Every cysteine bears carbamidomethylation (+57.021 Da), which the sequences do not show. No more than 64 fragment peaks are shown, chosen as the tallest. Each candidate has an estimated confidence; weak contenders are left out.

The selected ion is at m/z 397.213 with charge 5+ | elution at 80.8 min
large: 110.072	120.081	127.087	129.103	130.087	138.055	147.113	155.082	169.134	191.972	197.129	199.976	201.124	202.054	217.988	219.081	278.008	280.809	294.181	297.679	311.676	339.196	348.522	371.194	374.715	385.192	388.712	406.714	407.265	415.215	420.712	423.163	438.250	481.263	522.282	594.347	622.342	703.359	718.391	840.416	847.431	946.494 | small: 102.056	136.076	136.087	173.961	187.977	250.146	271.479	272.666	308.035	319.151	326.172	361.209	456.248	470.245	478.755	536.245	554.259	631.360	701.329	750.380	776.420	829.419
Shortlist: {"AM[Oxidation]LSRQHVPVESSHLFK": 0.99}
Formula: C87H140N26O25S
Monoisotopic mass: 1981.0204 Da
Backbone bonds with an ion: 12 of 16
Protein: Arylacetamide deacetylase (AADAC, P22760)
Location: 263-279
Species: Homo sapiens
Observed mass: 1981.029 Da
Ion assignments:
E immonium 102.056
H immonium 110.072
F immonium 120.081
y1-18 129.103
y1-17 130.087
y1 147.113
b2-64 155.082
b2 219.081
y4^2 272.666
b7^3 280.809
y2 294.181
int(PVE) 326.172
y9^3 348.522
y3 407.265
y7-18^2 415.215
b7^2 420.712
b8^2 470.245
y9^2 522.282
y5 631.360
b6 703.359
y6 718.391
b7-64 776.420
y7-18 829.419
b7 840.416
y7 847.431
y8 946.494

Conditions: Organism of origin: Homo sapiens. Sample details: method: Q Exactive, LC-MS/MS. Digestion: trypsin. Which fragmentation method? HCD.